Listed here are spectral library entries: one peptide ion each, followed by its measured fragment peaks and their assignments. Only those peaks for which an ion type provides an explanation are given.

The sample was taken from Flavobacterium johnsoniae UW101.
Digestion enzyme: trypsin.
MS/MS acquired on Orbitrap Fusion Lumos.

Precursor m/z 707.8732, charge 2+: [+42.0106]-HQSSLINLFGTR
152.081 / 47 a1+
175.118 / 6 y1+
180.076 / 8 b1+
216.097 / 2 int(QS)
280.140 / 5 a2+
290.124 / 25 b2-H2O+
291.108 / 7 b2-NH3+
308.135 / 17 b2+
333.187 / 4 y3+
377.156 / 5 b3-H2O+
395.166 / 2 b3+
463.229 / 3 y4-NH3+
464.187 / 2 b4-H2O+
480.255 / 6 y4+
577.272 / 3 b5-H2O+
593.340 / 4 y5+
595.282 / 2 b5+
609.334 / 3 y11-H2O++
690.357 / 19 b6-H2O+
698.869 / 15 precursor-H2O++
820.465 / 14 y7+
822.408 / 2 b7+
933.549 / 8 y8+
1020.580 / 19 y9+
1089.601 / 5 y10-H2O+
1107.611 / 100 y10+
1217.657 / 4 y11-H2O+
1218.648 / 11 y11-NH3+
1235.669 / 36 y11+
Conf.: fairly confident

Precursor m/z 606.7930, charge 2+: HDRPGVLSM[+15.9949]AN
133.061 / 47 y1+
187.072 / 32 y2-NH3+
204.098 / 49 y2+
235.075 / 48 int(SM[+15.9949])
253.093 / 32 b2+
306.112 / 26 int(SM[+15.9949]A)
388.214 / 41 b7++
409.192 / 26 b3+
422.724 / 35 b8-H2O++
431.731 / 88 b8++
496.244 / 100 b9-H2O++
505.248 / 98 b9++
574.795 / 100 precursor-CH4SO++
662.338 / 29 b6+
747.425 / 34 a7+
775.423 / 75 b7+
844.439 / 41 b8-H2O+
862.455 / 47 b8+
1011.520 / 36 y10-CH4SO+
1075.516 / 31 y10+
1080.534 / 21 b10+
Conf.: confident